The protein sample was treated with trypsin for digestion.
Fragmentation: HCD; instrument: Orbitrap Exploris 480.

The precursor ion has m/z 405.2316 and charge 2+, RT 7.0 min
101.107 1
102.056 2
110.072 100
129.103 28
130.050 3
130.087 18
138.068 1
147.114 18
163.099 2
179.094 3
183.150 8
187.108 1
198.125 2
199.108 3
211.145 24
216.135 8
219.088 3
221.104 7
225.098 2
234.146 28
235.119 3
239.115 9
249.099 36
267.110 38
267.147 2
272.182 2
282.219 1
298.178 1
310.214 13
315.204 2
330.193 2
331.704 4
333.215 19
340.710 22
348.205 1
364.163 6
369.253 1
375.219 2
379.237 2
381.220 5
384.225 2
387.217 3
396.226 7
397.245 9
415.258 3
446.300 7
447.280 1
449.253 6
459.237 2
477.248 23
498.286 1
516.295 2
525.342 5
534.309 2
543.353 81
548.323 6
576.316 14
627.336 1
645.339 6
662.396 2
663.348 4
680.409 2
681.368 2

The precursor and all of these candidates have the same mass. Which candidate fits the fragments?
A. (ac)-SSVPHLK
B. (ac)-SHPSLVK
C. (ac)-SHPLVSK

C, i.e. (ac)-SHPLVSK.

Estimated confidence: 99%
Peak identities: 101.11 -> immonium K, 102.06 -> a1, 110.07 -> immonium H, 129.10 -> y1-H2O, 130.05 -> b1, 130.09 -> y1-NH3, 147.11 -> y1, 183.15 -> PL-CO internal, 187.11 -> VS internal, 211.15 -> PL internal, 216.14 -> y2-H2O, 234.15 -> y2, 235.12 -> HP internal, 239.12 -> a2, 249.10 -> b2-H2O, 267.11 -> b2, 272.18 -> y5++, 310.21 -> PLV internal, 315.20 -> y3-H2O, 331.70 -> y6-H2O++, 333.22 -> y3, 340.71 -> y6++, 348.21 -> HPL internal, 364.16 -> b3, 396.23 -> prec-H2O++, 397.25 -> PLVS internal, 446.30 -> y4, 449.25 -> a4, 459.24 -> b4-H2O, 477.25 -> b4, 525.34 -> y5-H2O, 543.35 -> y5, 548.32 -> a5, 576.32 -> b5, 645.34 -> b6-H2O, 662.40 -> y6-H2O, 663.35 -> b6, 680.41 -> y6